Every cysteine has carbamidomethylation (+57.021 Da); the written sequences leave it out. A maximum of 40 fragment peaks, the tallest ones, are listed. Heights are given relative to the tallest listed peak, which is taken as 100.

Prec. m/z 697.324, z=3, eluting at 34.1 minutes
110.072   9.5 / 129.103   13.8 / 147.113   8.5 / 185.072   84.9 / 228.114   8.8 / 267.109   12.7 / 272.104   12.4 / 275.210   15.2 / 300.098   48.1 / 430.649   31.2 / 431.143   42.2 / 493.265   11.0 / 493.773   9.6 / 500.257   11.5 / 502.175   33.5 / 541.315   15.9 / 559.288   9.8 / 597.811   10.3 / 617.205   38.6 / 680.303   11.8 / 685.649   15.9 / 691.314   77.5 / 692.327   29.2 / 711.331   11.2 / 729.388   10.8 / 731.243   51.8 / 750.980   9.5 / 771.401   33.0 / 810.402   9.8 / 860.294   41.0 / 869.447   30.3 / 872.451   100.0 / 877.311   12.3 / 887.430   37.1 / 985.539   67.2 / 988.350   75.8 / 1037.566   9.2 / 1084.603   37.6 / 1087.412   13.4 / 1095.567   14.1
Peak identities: 147.113 y1, 275.210 y2, 541.315 y4, 771.401 y6, 872.451 y7, 985.539 y8, 493.265 y8²⁺, 1084.603 y9, 129.103 y1-H2O, 431.143 b3-H2O, 502.175 b4-H2O, 617.205 b5-H2O, 731.243 b6-H2O, 860.294 b7-H2O, 988.350 b8-H2O, 1087.412 b9-H2O, 691.314 prec-H2O³⁺, 267.109 internal EH, 110.072 imm H
Interpretation: WDM(+15.99)ADNEQVLTTEHEKK - strong
Share of listed intensity explained: 62%; Bonds covered: 7 of 16; Species: Homo sapiens; Measured neutral mass: 2088.950 Da

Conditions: Organism: Homo sapiens. Digestion protease: trypsin. Fragmentation type: HCD.